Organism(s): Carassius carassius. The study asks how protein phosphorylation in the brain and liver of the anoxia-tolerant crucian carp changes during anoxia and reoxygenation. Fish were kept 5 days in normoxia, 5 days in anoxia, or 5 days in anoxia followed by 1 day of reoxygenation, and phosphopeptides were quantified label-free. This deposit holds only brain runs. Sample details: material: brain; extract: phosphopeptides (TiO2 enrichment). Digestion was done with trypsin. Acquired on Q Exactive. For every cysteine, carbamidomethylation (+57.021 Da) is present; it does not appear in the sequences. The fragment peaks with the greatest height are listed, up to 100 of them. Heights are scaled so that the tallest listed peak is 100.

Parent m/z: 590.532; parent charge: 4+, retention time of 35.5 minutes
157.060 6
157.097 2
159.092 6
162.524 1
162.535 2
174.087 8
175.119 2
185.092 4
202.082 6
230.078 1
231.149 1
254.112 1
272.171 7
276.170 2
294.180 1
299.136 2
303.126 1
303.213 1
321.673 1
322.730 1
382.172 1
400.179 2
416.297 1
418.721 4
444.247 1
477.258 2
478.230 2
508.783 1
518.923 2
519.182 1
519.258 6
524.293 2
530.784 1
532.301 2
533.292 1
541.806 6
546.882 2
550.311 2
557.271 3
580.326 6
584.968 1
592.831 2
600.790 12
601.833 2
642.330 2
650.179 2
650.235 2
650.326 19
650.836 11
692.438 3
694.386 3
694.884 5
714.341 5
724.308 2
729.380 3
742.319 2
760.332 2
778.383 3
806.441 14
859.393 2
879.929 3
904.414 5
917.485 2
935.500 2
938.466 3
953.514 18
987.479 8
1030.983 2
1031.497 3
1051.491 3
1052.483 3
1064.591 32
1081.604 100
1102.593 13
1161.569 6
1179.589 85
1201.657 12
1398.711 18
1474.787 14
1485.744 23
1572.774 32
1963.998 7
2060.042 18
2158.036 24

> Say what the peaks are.
175.119 -> y1, 272.171 -> y2, 557.271 -> y9(2+), 600.790 -> y10(2+), 650.326 -> y11(2+), 1398.711 -> y12, 1485.744 -> y13, 1572.774 -> y14, 879.929 -> y15(2+), 987.479 -> y18(2+), 1030.983 -> y19(2+), 2158.036 -> y20, 202.082 -> b2, 299.136 -> b3, 1102.593 -> y10-H3PO4, 1201.657 -> y11-H3PO4, 694.386 -> y13-H3PO4(2+), 1474.787 -> y14-H3PO4, 778.383 -> y14-NH3(2+), 2060.042 -> y20-H3PO4, 174.087 -> a2, 159.092 -> imm(W)

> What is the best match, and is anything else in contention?
NSPSGGTWSSVVSGAHRPRS(+79.97)PR
Match probability: 0.95

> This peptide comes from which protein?
Ataxin-2-like isoform X1 (LOC113078213, A0A6P6NAS3, Carassius auratus), residues 461 to 482 (other genes whose proteins hold it: 1).

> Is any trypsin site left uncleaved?
Uncut after R19; total 1.

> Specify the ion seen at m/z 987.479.
The annotation at m/z 987.479 is y18(2+), which stands for the last 18 residues (GGTWSSVVSGAHRPRSPR), charge 2+.

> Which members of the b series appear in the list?
b2 and b3.